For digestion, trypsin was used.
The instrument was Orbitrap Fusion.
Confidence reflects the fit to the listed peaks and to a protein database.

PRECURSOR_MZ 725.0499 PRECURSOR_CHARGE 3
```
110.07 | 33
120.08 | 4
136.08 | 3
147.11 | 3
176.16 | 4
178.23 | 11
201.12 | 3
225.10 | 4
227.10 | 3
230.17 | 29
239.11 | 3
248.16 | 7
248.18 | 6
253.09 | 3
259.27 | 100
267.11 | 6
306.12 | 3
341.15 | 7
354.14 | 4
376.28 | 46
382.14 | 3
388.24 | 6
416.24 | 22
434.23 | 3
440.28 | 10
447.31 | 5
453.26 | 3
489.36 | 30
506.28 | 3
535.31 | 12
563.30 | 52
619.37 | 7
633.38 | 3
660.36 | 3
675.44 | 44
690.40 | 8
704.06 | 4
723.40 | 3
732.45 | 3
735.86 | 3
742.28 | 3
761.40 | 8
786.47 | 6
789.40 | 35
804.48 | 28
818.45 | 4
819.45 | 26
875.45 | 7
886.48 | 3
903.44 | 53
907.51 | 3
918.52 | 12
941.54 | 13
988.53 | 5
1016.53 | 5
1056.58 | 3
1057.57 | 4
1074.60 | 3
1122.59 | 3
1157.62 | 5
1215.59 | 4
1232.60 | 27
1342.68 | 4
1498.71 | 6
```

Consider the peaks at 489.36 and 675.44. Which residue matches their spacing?
Peak-to-peak difference 186.08; matches tryptophan (W), residue mass 186.08.

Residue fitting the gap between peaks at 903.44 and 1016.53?
For a gap of 113.09, the match is leucine or isoleucine (L/I), with residue mass 113.08.

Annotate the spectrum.
- 376.28: y1 +K[TMT6plex]
- 489.36: y2 +L
- 675.44: y3 +W
- 804.48: y4 +E
- 941.54: y5 +H
- 1056.58: y6 +D
- 1157.62: y7 +T
- 416.24: b2 +[TMT6plex]-GE
- 563.30: b3 +F
- 660.36: b4 +P
- 789.40: b5 +E
- 903.44: b6 +N
- 1016.53: b7 +I
- 1232.60: b9 +TD
- 1498.71: b11 +HE
- 786.47: y4-H2O
- 1215.59: b9-NH3
- 388.24: a2
- 535.31: a3
- 761.40: a5
- 875.45: a6
- 988.53: a7
- 225.10: int. DH-CO
- 227.10: int. PE
- 239.11: int. HE-CO
- 253.09: int. DH
- 267.11: int. HE
- 341.15: int. PEN
- 354.14: int. TDH
- 382.14: int. DHE
- 110.07: imm(H)
- 120.08: imm(F)
- 230.17: whole tag

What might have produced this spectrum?
[TMT6plex]-GEFPENITDHEWLK[TMT6plex]
How sure: secure, 99%
Close rivals: none close

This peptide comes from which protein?
5-amino-6-(5-phospho-D-ribitylamino)uracil phosphatase YcsE (ycsE, P42962), residues 121 to 134.